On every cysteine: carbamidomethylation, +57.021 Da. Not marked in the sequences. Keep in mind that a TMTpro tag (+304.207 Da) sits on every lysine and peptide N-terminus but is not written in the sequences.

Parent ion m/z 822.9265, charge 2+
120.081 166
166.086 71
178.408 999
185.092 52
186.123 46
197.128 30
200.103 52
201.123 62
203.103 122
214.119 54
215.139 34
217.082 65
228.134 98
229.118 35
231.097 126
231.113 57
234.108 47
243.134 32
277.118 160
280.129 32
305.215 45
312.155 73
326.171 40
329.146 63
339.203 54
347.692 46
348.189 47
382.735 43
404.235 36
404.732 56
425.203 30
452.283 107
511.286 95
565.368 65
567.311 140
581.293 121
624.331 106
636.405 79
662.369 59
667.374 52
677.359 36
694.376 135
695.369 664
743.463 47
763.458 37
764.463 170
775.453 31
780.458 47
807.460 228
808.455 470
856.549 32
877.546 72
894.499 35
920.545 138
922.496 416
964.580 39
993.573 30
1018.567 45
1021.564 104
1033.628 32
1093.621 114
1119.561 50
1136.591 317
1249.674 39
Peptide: FDGALNVDLTEF - confident
Molecular formula: C69[13C]7H114N14[15N]2O24
Mass error: +1.0 ppm
Backbone bonds with an ion: 10 of 11
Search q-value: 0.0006
Measured neutral mass: 1643.838 Da
Residues the ladder does not order: T10-E11
What each peak is: 166.086 -> y1+ | 452.283 -> b1+ | 567.311 -> b2+ | 624.331 -> b3+ | 695.369 -> b4+ | 808.455 -> b5+ | 922.496 -> b6+ | 1021.564 -> b7+ | 1136.591 -> b8+ | 1249.674 -> b9+ | 277.118 -> y2-H2O+ | 677.359 -> b4-H2O+ | 1119.561 -> b8-NH3+ | 667.374 -> a4+ | 780.458 -> a5+ | 894.499 -> a6+ | 993.573 -> a7+ | 186.123 -> int(NV-CO) | 197.128 -> int(LT-H2O) | 201.123 -> int(DL-CO) | 203.103 -> int(TE-CO) | 214.119 -> int(NV) | 215.139 -> int(LT) | 228.134 -> int(LN) | 229.118 -> int(DL) | 231.097 -> int(TE) | 329.146 -> int(NVD) | 120.081 -> F immonium | 305.215 -> intact tag

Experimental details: The sample originates from Homo sapiens. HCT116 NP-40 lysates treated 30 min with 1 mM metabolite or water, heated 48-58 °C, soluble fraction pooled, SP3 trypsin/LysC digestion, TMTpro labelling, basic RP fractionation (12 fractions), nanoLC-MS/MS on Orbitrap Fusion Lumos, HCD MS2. Experimental condition: strain: HCT116; material: cell lysate; extract: soluble fraction after 48-58 °C heat gradient; multiplexed treatments: water control, O-acetyl-ADP-ribose, ADP-ribose, nicotinamide, NAD, AMP (1 mM each). The protein sample was treated with trypsin for digestion. Fragmentation: HCD; instrument: Orbitrap Fusion Lumos.